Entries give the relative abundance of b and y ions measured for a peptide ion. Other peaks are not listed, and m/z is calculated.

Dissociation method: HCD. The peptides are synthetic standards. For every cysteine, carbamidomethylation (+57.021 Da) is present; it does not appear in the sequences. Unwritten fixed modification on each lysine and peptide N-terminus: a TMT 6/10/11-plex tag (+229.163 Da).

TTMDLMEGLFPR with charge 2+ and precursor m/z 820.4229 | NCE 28
175.119/70 y1
272.172/230 y2
331.218/310 b1
419.240/100 y3
432.266/150 b2
563.306/120 b3
589.346/609 y5
678.333/999 b4
718.388/80 y6
791.417/200 b5
849.429/70 y7
922.458/90 b6
962.513/629 y8
1077.540/70 y9
1108.522/130 b8
1208.580/60 y10
1221.606/90 b9
1309.628/110 y11
1368.674/80 b10

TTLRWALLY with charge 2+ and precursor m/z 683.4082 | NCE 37
182.081/230 y1
295.165/260 y2
331.218/140 b1
351.229/440 b4 2+
408.249/10 y3
432.266/160 b2
444.269/130 b5 2+
479.787/529 b6 2+
536.329/999 b7 2+
545.350/350 b3
592.871/799 b8 2+
701.451/90 b4
821.467/70 y6
887.530/40 b5
934.551/110 y7
958.567/140 b6
1035.599/230 y8
1071.651/260 b7
1184.735/40 b8

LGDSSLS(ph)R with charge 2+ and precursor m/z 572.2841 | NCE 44
175.119/539 y1
343.254/280 b1
400.276/140 b2
515.303/999 b3
602.335/390 b4
689.367/290 b5
802.451/40 b6

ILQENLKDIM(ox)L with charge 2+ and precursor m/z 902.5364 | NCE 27
279.137/40 y2
343.254/280 b1
392.221/30 y3
456.338/180 b2
584.397/100 b3
649.416/190 b7 2+
706.929/999 b8 2+
713.440/100 b4
731.413/20 y10 2+
763.471/569 b9 2+
827.482/40 b5
836.989/430 b10 2+
864.506/60 y5
940.567/60 b6
977.590/20 y6
1091.633/50 y7
1220.676/30 y8
1297.824/10 b7
1348.734/50 y9
1412.851/20 b8
1461.818/80 y10

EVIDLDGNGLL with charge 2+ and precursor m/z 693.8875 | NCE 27
132.102/115 y1
245.186/269 y2
458.281/77 b2
686.392/538 b4
799.476/461 b5
914.503/461 b6
971.525/269 b7
1085.568/115 b8
1142.589/999 b9